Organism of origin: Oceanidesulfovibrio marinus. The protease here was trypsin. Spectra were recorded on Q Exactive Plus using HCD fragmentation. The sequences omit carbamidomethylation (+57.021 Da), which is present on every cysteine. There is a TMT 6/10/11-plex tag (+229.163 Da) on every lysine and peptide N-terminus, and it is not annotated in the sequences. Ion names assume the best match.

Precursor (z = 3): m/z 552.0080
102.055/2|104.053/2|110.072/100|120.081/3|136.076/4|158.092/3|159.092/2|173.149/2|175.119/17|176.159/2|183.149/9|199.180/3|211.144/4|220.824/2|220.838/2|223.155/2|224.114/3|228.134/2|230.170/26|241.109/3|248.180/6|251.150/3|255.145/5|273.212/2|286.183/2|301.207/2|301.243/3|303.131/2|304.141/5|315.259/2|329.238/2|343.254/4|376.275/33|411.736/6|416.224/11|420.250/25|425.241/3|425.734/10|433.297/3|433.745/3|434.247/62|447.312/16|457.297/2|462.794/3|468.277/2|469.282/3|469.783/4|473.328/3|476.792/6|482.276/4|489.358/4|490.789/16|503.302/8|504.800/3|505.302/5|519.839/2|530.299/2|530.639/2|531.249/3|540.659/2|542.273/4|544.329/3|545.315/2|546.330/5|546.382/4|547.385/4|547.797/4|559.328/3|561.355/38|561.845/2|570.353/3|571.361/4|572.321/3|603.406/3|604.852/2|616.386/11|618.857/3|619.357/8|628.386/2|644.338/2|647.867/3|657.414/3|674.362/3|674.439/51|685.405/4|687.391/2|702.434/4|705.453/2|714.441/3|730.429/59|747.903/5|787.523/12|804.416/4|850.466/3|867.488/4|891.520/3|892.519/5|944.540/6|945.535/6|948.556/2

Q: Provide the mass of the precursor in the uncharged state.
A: Taking the proton mass 1.00728 off the m/z and then multiplying by 3 gives 1653.002 Da.

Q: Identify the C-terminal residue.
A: Residue: lysine (K).

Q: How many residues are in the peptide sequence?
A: Residue count: 11.

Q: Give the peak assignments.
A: 376.275 -> y(1) | 447.312 -> y(2) | 561.355 -> y(3) | 674.439 -> y(4) | 787.523 -> y(5) | 462.794 -> y(6)²⁺ | 503.302 -> b(3) | 616.386 -> b(4) | 730.429 -> b(5) | 867.488 -> b(6) | 434.247 -> b(6)²⁺ | 490.789 -> b(7)²⁺ | 544.329 -> y(3)-NH3 | 657.414 -> y(4)-NH3 | 850.466 -> b(6)-NH3 | 425.241 -> b(6)-H2O²⁺ | 425.734 -> b(6)-NH3²⁺ | 482.276 -> b(7)-NH3²⁺ | 702.434 -> a(5) | 546.330 -> precursor-NH3³⁺ | 223.155 -> internal-HL-CO | 228.134 -> internal-LN | 251.150 -> internal-HL | 110.072 -> imm H | 230.170 -> tag ion

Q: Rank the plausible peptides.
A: TTALNHLLNAK (prob. 99%)

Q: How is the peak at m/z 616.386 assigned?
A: Ion b(4) is the peak at m/z 616.386: the first 4 residues (TTAL), charge 1+.